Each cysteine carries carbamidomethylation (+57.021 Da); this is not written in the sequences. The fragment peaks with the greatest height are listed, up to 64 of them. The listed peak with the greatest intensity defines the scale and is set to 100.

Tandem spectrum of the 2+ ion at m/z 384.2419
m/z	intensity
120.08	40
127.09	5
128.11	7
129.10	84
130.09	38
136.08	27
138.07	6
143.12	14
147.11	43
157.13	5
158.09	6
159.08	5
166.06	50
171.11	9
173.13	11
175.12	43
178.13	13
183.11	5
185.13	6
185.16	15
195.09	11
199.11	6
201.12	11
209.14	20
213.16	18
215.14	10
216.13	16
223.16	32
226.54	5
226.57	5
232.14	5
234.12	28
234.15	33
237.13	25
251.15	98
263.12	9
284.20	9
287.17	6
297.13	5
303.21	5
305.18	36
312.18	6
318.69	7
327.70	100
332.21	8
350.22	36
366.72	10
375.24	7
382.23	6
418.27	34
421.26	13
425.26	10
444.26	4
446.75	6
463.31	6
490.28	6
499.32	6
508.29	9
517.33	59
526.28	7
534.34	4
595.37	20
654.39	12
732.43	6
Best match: LHVLASK
Probability correct: 0.99
Molecular formula: C35H62N10O9
Calculated mass: 766.4701 Da
Error: -1.1 ppm
Cleavages seen: 6 of 6
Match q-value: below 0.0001
Protein match: DNA mismatch repair protein MutL (mutL, H9UEL6)
Position in protein: 556-562
Cleavage: one end was not made by the enzyme
Peak labels:
y1-H2O	129.10
y1-NH3	130.09
y1	147.11
int(LA-CO)	157.13
int(AS)	159.08
int(LA)	185.13
int(VL-CO)	185.16
y4-NH3²⁺	201.12
int(HV-CO)	209.14
int(VL)	213.16
y2-H2O	216.13
a2	223.16
y2	234.15
int(HV)	237.13
b2	251.15
int(VLA)	284.20
y3-H2O	287.17
y3	305.18
y6-H2O²⁺	318.69
y6²⁺	327.70
b3-H2O	332.21
b3	350.22
precursor-H2O²⁺	375.24
y4	418.27
int(HVLA)	421.26
b4	463.31
y5-H2O	499.32
y5	517.33
b5	534.34
y6	654.39

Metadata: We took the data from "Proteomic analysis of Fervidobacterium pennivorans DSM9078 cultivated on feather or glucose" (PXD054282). The analysed material came from Fervidobacterium pennivorans DSM 9078. Conditions of this sample: strain: DSM 9078; genome: CP003260. The proteins were cleaved with trypsin. Note that the instrument was Orbitrap Exploris 480.